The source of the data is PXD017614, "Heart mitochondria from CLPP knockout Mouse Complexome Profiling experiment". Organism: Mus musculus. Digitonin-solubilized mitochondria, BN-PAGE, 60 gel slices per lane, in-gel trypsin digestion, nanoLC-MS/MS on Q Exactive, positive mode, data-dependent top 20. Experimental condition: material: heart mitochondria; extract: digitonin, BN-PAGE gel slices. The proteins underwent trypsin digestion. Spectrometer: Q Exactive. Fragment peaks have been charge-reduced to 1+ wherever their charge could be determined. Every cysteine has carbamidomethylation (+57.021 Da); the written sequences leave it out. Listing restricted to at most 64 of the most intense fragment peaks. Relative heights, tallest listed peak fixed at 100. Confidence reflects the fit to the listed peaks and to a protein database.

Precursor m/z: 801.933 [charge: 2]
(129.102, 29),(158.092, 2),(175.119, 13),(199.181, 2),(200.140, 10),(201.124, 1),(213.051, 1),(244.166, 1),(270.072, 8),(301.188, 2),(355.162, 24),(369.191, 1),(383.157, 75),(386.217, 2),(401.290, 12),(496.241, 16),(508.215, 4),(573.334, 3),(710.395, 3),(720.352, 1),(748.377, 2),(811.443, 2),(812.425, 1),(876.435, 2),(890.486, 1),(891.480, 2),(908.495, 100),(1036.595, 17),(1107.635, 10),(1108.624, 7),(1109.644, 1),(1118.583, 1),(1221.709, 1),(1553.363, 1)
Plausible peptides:
1) DN(-17.03)GLLAKPTHGDIIR: 75%
Neutral mass: 1601.851 Da
Marked peaks: 158.092 y1-NH3 | 175.119 y1 | 200.140 internal AK | 213.051 b2 | 270.072 b3 | 355.162 a4 | 383.157 b4 | 401.290 y3 | 496.241 b5 | 508.215 internal PTHGD | 573.334 y5 | 710.395 y6 | 811.443 y7 | 890.486 y8-H2O | 908.495 y8 | 1036.595 y9 | 1107.635 y10